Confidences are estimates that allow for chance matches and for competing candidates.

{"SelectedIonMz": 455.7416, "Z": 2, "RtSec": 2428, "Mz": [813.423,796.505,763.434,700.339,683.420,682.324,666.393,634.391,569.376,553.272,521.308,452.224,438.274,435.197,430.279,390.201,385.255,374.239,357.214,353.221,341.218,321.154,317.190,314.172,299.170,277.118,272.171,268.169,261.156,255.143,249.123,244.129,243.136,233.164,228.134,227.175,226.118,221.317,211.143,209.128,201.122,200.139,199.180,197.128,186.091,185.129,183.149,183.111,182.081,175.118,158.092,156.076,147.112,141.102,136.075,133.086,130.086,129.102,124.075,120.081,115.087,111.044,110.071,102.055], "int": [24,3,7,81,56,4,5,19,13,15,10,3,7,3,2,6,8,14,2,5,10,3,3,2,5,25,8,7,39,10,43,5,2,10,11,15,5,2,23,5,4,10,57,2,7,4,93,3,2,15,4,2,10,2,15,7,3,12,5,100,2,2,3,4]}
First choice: PIFTNYR, probability 0.99
Precursor error: -2.4 ppm; Bonds covered: 5 of 6; Cleavage: one end was not made by the enzyme; Order not shown by the fragments: N5-Y6
Peak identities: 120.081 (F immonium), 183.149 (a2), 700.339 (y5), 249.123 (int FT), 261.156 (int IF), 813.423 (y6), 211.143 (b2), 553.272 (y4), 136.075 (Y immonium), 175.118 (y1), 233.164 (int IF-CO), 682.324 (y5-H2O), 158.092 (y1-NH3), 452.224 (y3), 435.197 (y3-NH3), 321.154 (y2-NH3)

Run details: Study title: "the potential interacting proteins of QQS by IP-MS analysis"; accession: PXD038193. Sample: Arabidopsis thaliana. Sample details: material: anthers; time: flower stage 12-15; genotype: QQS overexpression (35S:QQS-GFP); extract: anti-GFP immunoprecipitation. The proteins underwent trypsin digestion. These are HCD spectra acquired on LTQ.